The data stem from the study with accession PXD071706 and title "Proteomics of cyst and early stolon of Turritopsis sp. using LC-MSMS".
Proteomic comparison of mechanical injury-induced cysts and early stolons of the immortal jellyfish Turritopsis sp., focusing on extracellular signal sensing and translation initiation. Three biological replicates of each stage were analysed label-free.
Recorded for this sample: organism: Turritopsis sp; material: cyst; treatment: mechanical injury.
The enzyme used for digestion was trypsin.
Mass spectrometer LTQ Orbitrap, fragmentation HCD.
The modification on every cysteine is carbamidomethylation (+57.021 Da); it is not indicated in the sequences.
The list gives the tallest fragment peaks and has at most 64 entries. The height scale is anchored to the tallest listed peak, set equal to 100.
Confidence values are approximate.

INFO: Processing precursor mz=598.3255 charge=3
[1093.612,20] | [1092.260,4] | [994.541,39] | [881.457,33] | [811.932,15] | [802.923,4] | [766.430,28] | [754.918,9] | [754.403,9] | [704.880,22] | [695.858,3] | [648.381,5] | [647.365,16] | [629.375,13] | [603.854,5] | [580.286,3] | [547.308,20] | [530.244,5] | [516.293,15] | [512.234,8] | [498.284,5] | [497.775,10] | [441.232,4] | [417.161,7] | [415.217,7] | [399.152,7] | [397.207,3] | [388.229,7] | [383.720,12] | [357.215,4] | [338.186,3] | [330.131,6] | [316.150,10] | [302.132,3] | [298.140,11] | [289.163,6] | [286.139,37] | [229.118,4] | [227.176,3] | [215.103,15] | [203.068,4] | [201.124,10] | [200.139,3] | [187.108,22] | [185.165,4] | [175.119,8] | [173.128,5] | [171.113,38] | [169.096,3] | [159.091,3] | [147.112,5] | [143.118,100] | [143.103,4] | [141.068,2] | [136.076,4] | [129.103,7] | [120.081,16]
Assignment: GLDVDSLVIDHIQVNR
Conf.: firm
Could also be: none
Modifications: none | Elemental formula: C77H129N23O26 | Mass error: +3.8 ppm | Explained intensity: 83% | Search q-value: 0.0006
Marked peaks:
143.118	a2
994.541	y8
171.113	b2
286.139	b3
881.457	y7
766.430	y6
704.880	y12²⁺
187.108	int. DV-CO
1093.612	y9
547.308	y9²⁺
647.365	y11²⁺
215.103	int. DV
811.932	y14²⁺
516.293	y4
629.375	y5
383.720	y6²⁺
298.140	int. DSL-H2O
201.124	int. SL
316.150	int. DSL
497.775	y8²⁺
754.403	y13²⁺
175.119	y1
388.229	y3
415.217	int. VDSL
417.161	int. DVDS
289.163	y2
330.131	int. DVD
173.128	int. SL-CO
603.854	y10²⁺
441.232	y7²⁺
203.068	int. DS
229.118	int. LD
802.923	y14-H2O²⁺
302.132	int. VDS